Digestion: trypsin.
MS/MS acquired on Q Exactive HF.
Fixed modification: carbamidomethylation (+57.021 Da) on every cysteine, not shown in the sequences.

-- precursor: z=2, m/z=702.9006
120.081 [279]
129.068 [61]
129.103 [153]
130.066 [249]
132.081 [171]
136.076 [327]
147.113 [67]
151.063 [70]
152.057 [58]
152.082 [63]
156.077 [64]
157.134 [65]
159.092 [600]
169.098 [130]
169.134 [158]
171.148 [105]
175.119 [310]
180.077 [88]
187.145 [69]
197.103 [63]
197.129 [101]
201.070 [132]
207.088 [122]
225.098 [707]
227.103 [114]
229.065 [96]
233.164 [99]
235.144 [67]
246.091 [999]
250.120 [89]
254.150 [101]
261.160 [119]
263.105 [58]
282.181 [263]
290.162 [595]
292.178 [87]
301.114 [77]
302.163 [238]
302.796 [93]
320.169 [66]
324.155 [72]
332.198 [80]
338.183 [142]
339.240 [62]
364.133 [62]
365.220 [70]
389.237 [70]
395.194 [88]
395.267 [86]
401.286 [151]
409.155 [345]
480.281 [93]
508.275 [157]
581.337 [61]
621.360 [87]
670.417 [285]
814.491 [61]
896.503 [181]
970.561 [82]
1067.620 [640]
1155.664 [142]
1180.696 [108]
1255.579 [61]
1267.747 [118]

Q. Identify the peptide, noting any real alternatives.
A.
#1 HSLPGVIGQDLLR, firm, 99%

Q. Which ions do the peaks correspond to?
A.
- 175.12: y1
- 197.10: a2
- 207.09: b2-H2O
- 225.10: b2
- 254.15: internal PGV
- 301.11: internal GQD
- 320.17: b3-H2O
- 338.18: b3
- 401.29: y3
- 814.49: y7
- 970.56: y9
- 1067.62: y10
- 1180.70: y11
- 1267.75: y12

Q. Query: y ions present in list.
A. y1, y3, y7, y9, y10, y11 and y12.

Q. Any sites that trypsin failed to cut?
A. It has none.